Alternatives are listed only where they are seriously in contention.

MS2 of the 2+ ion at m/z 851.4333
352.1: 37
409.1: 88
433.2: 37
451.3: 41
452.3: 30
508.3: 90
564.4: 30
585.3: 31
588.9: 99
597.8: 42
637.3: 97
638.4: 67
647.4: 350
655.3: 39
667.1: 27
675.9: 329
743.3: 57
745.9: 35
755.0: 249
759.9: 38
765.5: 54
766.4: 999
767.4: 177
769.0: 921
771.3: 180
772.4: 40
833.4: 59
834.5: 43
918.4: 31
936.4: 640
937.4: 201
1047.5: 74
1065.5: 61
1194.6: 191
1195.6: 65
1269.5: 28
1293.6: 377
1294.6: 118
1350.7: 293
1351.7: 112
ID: [TMTpro]-QGFEPPSFVGWF
How sure: 0.99
PTMs: a TMTpro tag on the N-terminus | Chemical formula: C78[13C]7H113N15[15N]2O20 | Calculated mass: 1700.8523 Da | Cleavage: one end was not made by the enzyme | Residues whose order the peaks leave open: G2-F3, P5-S7, W11-F12
Fragment matches: y2 at 352.1 | y3 at 409.1 | b1 at 433.2 | y4 at 508.3 | b3 at 637.3 | y5 at 655.3 | b4 at 766.4 | b4 isotope at 767.4 | y8-H2O at 918.4 | y8 at 936.4 | y8 isotope at 937.4 | y9 at 1065.5 | b8 at 1194.6 | b8 isotope at 1195.6 | y11 at 1269.5 | b9 at 1293.6 | b9 isotope at 1294.6 | b10 at 1350.7 | b10 isotope at 1351.7

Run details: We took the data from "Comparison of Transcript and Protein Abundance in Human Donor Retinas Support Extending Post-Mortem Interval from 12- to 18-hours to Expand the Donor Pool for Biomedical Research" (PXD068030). Species: Homo sapiens. The sample: material: retina (macular punch inferior to fovea); mixed in multiplex: post-mortem interval 12 h and 18 h, 7 donors; fraction: high pH fraction 30% acetonitrile. Proteolysis was carried out with trypsin. MS/MS on Orbitrap Eclipse, fragmentation by CID. Low-resolution MS/MS; allow 0.5 m/z on fragment masses.